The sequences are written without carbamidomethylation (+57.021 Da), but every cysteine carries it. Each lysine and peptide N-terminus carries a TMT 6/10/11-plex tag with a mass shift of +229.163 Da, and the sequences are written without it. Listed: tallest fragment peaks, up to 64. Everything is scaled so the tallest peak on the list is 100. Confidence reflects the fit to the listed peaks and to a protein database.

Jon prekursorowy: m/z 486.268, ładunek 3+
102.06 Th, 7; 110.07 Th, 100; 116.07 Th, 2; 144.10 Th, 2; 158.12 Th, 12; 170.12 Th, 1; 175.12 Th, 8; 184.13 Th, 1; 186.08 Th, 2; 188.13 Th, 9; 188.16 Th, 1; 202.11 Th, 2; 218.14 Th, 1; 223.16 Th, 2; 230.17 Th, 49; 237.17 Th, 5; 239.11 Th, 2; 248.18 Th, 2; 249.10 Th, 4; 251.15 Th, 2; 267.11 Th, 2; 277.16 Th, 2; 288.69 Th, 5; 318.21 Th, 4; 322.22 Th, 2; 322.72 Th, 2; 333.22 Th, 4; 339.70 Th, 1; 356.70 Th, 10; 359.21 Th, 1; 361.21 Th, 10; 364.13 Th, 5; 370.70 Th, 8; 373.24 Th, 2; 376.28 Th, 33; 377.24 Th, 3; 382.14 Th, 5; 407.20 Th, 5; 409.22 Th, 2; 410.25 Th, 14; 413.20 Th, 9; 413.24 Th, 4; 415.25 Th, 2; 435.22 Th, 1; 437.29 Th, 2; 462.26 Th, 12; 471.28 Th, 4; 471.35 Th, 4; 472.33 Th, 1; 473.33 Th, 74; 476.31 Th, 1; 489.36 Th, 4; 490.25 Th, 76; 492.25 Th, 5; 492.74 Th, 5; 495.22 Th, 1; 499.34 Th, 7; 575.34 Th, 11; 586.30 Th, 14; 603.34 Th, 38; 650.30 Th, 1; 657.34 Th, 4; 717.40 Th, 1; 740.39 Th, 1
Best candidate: MEIHEDPK, 99%
Formula: C58[13C]8H107N13[15N]2O19S | Explained intensity: 74% | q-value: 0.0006
Fragment assignments:
* 110.07 = H immonium
* 490.25 = b2
* 473.33 = y2
* 230.17 = cleaved tag
* 603.34 = b3
* 376.28 = y1
* 462.26 = a2
* 575.34 = a3
* 361.21 = b1
* 370.70 = b4++
* 102.06 = E immonium
* 237.17 = y2++
* 492.74 = b6++
* 382.14 = int. HED
* 364.13 = int. HED-H2O
* 249.10 = int. HE-H2O
* 333.22 = a1
* 239.11 = int. HE-CO
* 251.15 = int. IH
* 267.11 = int. HE
* 223.16 = int. IH-CO
* 435.22 = b5++
* 495.22 = int. IHED
* 740.39 = b4
* 717.40 = y4

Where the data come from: The specimen is from Mus musculus. Sample details: strain: C57BL/6 background; material: tibialis anterior muscle; health: mixed: healthy and Duchenne muscular dystrophy models; time: 80 weeks of age; multiplexed genotypes: wild type, mdx, mdx52 (3 mice each); fraction: IEF fraction 53. Protein cleavage by trypsin. Instrument: Q Exactive; fragmentation: HCD.